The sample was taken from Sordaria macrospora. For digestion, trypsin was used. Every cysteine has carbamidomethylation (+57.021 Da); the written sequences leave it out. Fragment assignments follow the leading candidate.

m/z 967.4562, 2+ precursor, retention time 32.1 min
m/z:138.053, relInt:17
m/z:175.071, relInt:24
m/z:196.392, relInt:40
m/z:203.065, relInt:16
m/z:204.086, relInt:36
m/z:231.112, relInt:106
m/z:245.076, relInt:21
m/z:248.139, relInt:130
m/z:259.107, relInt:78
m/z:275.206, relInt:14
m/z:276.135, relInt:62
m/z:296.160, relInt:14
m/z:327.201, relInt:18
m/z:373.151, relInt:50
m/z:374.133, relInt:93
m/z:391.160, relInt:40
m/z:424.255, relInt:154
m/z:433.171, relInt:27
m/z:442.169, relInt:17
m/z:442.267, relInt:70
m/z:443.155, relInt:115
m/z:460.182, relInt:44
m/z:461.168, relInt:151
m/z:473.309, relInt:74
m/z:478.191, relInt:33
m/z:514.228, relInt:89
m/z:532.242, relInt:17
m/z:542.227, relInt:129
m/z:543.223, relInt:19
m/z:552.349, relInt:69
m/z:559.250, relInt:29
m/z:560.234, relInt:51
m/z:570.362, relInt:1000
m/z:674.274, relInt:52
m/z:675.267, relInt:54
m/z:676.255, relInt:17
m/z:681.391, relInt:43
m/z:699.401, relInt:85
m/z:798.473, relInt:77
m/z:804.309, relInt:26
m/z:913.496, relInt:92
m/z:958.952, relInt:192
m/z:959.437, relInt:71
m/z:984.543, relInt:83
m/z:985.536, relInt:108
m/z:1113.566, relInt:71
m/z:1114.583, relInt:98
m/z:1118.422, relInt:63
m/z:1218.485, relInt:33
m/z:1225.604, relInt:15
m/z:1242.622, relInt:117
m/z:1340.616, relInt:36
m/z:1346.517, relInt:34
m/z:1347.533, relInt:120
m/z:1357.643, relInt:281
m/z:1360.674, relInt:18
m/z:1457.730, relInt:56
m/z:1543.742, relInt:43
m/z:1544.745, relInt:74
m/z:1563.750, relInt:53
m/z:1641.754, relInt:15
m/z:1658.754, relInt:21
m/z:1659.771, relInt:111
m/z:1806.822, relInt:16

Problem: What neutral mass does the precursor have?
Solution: From (m/z − 1.00728) × 2 we get 1932.898 Da.

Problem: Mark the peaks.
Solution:
- y2, 275.206
- y4, 473.309
- y5, 570.362
- y6, 699.401
- y7, 798.473
- y8, 913.496
- y9, 984.543
- y10, 1113.566
- y11, 1242.622
- y12, 1357.643
- y14, 1543.742
- y15, 1658.754
- b2, 276.135
- b3, 391.160
- b4, 478.191
- y5-H2O, 552.349
- y6-H2O, 681.391
- y11-NH3, 1225.604
- y12-NH3, 1340.616
- y15-NH3, 1641.754
- b2-NH3, 259.107
- b3-H2O, 373.151
- b3-NH3, 374.133
- b4-H2O, 460.182
- b4-NH3, 461.168
- b5-H2O, 559.250
- b5-NH3, 560.234
- b6-H2O, 674.274
- b6-NH3, 675.267
- b7-NH3, 804.309
- b10-H2O, 1118.422
- b11-NH3, 1218.485
- b12-H2O, 1346.517
- b12-NH3, 1347.533
- a2, 248.139
- parent-NH3++, 958.952
- DS-CO internal, 175.071
- DS internal, 203.065
- DE internal, 245.076
- PPT internal, 296.160
- PTK internal, 327.201
- PPTK internal, 424.255
- y14 iso1, 1544.745

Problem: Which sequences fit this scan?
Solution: {"QFDSVDEEADVEPPTKK": "secure, 99%"}

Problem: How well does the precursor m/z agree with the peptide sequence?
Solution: The theoretical m/z is 967.4549, which gives an error of +1.3 ppm.